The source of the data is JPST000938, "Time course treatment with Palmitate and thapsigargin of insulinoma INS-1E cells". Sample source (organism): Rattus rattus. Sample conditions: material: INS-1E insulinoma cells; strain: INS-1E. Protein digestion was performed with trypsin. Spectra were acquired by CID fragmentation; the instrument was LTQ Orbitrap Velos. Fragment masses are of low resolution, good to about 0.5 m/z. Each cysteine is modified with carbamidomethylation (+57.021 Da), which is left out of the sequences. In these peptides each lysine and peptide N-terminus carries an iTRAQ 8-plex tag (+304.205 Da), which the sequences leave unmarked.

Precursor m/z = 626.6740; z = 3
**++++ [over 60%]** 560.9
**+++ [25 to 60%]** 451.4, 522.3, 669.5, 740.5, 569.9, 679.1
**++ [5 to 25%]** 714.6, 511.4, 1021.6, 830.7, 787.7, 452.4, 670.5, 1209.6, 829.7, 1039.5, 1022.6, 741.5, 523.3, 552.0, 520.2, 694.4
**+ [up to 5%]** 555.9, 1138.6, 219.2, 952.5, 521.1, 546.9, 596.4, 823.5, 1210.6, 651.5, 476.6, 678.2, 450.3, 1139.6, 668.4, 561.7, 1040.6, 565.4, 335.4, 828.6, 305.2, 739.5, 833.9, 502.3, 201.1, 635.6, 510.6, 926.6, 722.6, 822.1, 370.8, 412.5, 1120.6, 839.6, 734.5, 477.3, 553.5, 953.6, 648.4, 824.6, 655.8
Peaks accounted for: {"b7-18^2": 560.9, "y1": 451.4, "y2": 522.3, "y3": 669.5, "y4": 740.5, "b7^2": 569.9, "b9^2": 679.1, "b10^2": 714.6, "b6-18^2": 511.4, "b6-18": 1021.6, "y3 13C": 670.5, "b8": 1209.6, "b6": 1039.5, "b6-18 13C": 1022.6, "y4 13C": 741.5, "y2 13C": 523.3, "b3": 694.4, "b7": 1138.6, "b5": 952.5, "b8-18^2": 596.4, "b4": 823.5, "b8 13C": 1210.6, "y3-18": 651.5, "b7 13C": 1139.6, "b6 13C": 1040.6, "b2": 565.4, "y3^2": 335.4, "b5 13C": 953.6, "b4 13C": 824.6}
Proposed peptide: M(+15.99)LEEESVAFAK
Estimated confidence: high
Chemical formula: C69[13C]14H136N18[15N]2O26S | Calculated mass: 1877.0066 Da | Precursor mass error: -3.4 ppm | Explained intensity: 80% | Bond coverage: 9 of 10 | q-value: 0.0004 | Neutral mass: 1877.000 Da | Stretches of unproven order: M1-L2